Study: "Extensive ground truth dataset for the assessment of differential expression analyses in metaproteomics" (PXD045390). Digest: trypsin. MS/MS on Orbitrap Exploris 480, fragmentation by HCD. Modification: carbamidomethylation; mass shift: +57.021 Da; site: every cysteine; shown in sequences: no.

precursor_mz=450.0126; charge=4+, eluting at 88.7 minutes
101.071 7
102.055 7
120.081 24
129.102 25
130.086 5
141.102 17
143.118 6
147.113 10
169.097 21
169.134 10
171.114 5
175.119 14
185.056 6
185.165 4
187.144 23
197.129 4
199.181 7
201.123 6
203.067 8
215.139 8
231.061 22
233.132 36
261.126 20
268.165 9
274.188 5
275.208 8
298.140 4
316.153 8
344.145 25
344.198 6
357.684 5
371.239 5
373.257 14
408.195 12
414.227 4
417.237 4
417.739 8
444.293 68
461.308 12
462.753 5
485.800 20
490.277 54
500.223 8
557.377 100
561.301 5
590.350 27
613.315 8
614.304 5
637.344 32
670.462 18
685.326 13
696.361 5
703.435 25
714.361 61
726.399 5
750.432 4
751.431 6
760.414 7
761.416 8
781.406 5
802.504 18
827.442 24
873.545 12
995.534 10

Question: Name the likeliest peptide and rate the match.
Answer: TIRPMDLPAVIESVKK
Assignment confidence: confident

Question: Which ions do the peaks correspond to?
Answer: 147.113 y1; 275.208 y2; 461.308 y4; 590.350 y5; 703.435 y6; 802.504 y7; 873.545 y8; 485.800 y9 2+; 215.139 b2; 371.239 b3; 714.361 b6; 357.684 b6 2+; 827.442 b7; 414.227 b7 2+; 462.753 b8 2+; 995.534 b9; 129.102 y1-H2O; 130.086 y1-NH3; 197.129 b2-H2O; 187.144 a2; 268.165 int PAV; 298.140 int ESV-H2O; 316.153 int ESV; 102.055 imm E
Likely co-fragmented peptide: DDILAVVR (2+), giving 175.119 y1; 231.061 b2; 274.188 y2; 344.145 b3; 373.257 y3; 444.293 y4; 557.377 y5; 670.462 y6; 726.399 b7